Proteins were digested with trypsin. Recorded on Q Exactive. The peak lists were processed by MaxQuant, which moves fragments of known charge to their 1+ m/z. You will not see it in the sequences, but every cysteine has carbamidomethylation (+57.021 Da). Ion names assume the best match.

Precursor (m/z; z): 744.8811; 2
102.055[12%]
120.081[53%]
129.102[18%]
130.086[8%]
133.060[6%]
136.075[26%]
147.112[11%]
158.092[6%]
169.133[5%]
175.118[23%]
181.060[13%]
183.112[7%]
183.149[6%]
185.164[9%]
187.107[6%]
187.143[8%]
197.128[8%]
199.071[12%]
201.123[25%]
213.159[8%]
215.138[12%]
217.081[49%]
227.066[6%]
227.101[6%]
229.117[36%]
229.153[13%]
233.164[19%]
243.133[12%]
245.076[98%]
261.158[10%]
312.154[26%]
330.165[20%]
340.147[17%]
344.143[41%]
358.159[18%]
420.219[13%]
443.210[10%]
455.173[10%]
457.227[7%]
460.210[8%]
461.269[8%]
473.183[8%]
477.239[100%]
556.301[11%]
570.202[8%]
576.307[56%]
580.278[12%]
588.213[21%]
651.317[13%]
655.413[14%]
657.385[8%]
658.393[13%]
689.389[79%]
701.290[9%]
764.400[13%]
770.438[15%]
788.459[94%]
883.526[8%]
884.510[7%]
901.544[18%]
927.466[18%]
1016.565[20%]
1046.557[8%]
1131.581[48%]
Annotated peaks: 102.055 = E immonium, 158.092 = y_1-NH3+, 175.118 = y_1+, 185.164 = internal-IV-CO, 201.123 = internal-ID-CO, 213.159 = internal-IV, 215.138 = internal-EI-CO, 217.081 = a_2+, 227.066 = b_2-H2O+, 229.117 = internal-ID, 243.133 = internal-EI, 245.076 = b_2+, 330.165 = a_3+, 340.147 = b_3-H2O+, 344.143 = internal-IDD, 358.159 = b_3+, 420.219 = y_4+, 443.210 = internal-DDIV, 455.173 = b_4-H2O+, 457.227 = internal-IDDI, 460.210 = y_5-NH3+, 473.183 = b_4+, 477.239 = y_5+, 570.202 = b_5-H2O+, 576.307 = y_6+, 588.213 = b_5+, 689.389 = y_7+, 701.290 = b_6+, 770.438 = y_8-H2O+, 788.459 = y_8+, 883.526 = y_9-H2O+, 884.510 = y_9-NH3+, 901.544 = y_9+, 1016.565 = y_10+, 1131.581 = y_11+
Assignment: DEIDDIVLVGGSTR, 99%
PTMs: none; Elemental formula: C62H105N17O25; Precursor error: +0.6 ppm; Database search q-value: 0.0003